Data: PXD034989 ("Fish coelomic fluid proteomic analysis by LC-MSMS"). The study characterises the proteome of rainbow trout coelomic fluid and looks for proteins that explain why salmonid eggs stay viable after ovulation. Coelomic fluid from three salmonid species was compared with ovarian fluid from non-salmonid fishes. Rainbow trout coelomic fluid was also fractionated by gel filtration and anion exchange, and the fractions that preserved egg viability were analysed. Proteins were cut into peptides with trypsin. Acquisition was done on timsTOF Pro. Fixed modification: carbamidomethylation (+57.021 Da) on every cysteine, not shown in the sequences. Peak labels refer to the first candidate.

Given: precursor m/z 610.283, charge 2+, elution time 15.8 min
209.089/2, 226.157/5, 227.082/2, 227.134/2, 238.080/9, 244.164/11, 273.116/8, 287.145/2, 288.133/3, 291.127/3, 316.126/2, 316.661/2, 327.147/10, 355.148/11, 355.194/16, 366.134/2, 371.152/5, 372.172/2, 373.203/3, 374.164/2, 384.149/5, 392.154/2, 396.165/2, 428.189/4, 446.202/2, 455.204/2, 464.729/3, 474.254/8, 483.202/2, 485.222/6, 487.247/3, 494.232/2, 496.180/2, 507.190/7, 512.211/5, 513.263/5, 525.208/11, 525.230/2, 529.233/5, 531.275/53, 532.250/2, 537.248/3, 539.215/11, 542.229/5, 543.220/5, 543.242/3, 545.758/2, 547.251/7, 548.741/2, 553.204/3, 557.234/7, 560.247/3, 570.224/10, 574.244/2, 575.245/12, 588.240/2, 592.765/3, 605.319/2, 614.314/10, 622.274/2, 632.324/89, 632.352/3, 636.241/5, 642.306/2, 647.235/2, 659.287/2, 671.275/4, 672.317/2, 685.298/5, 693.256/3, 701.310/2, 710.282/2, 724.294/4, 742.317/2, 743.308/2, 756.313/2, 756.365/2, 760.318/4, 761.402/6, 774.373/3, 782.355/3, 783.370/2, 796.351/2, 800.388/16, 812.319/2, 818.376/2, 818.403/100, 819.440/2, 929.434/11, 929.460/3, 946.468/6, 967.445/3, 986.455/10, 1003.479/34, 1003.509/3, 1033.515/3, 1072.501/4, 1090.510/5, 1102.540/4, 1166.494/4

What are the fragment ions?
244.164: y2
373.203: y3
474.254: y4
531.275: y5
632.324: y6
316.661: y6++
818.403: y7
946.468: y8
1003.479: y9
1090.510: y10
545.758: y10++
588.240: b5
355.194: y3-H2O
513.263: y5-H2O
614.314: y6-H2O
800.388: y7-H2O
929.434: y8-NH3
464.729: y8-H2O++
986.455: y9-NH3
1072.501: y10-H2O
537.248: y10-NH3++
384.149: b4-H2O
570.224: b5-H2O
671.275: b6-H2O
560.247: a5
273.116: SGQ internal
288.133: WT internal
446.202: WTGT internal

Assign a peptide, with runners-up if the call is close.
* ESGQWTGTEPK: 99%

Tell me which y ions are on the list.
y2, y3, y4, y5, y6, y7, y8, y9 and y10.

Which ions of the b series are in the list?
b5.

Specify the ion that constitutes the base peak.
The peak at m/z 818.403 comes from y7, that is, the last 7 residues (WTGTEPK), charge 1+.